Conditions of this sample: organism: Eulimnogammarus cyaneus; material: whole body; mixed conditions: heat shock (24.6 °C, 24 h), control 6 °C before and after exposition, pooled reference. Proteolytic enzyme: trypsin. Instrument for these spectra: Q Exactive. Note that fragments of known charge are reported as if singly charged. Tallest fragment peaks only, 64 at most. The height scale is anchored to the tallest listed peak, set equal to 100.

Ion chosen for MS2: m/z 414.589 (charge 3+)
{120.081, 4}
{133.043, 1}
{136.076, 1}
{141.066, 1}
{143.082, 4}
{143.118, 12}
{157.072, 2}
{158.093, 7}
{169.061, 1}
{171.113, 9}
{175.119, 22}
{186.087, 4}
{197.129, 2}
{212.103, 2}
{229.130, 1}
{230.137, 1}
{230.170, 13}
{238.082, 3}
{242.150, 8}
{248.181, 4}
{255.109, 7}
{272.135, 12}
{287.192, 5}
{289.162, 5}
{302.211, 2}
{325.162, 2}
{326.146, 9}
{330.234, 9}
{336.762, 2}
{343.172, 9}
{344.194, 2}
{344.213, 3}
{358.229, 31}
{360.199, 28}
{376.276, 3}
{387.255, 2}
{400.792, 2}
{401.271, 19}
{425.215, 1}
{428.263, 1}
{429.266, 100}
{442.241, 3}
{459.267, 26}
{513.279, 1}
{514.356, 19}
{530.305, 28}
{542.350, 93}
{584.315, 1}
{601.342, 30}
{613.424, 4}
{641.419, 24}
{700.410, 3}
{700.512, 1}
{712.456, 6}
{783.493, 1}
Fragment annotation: b3 = 429.266, b4 = 542.350, b2 = 358.229, y6 = 601.342, y5 = 530.305, y3 = 360.199, y4 = 459.267, b5 = 641.419, y1 = 175.119, a4 = 514.356, a3 = 401.271, tag ion = 230.170, y2-NH3 = 272.135, internal VA-CO = 143.118, a2 = 330.234, y3-NH3 = 343.172, internal VA = 171.113, internal VAA = 242.150, y1-NH3 = 158.093, b6 = 712.456, b1 = 287.192, y2 = 289.162, internal AA = 143.082, internal AN = 186.087, a5 = 613.424, y4-NH3 = 442.241, y7 = 700.410, y6-NH3 = 584.315, b7 = 783.493, y4++ = 230.137, y5-NH3 = 513.279
Best candidate: [TMT6plex]-GAALVAAVANR - 99%
PTMs: a TMT 6/10/11-plex tag on the N-terminus | Formula: C51[13C]4H97N16[15N]O15 | Theoretical neutral mass: 1240.7455 Da | Precursor neutral mass: 1240.745 Da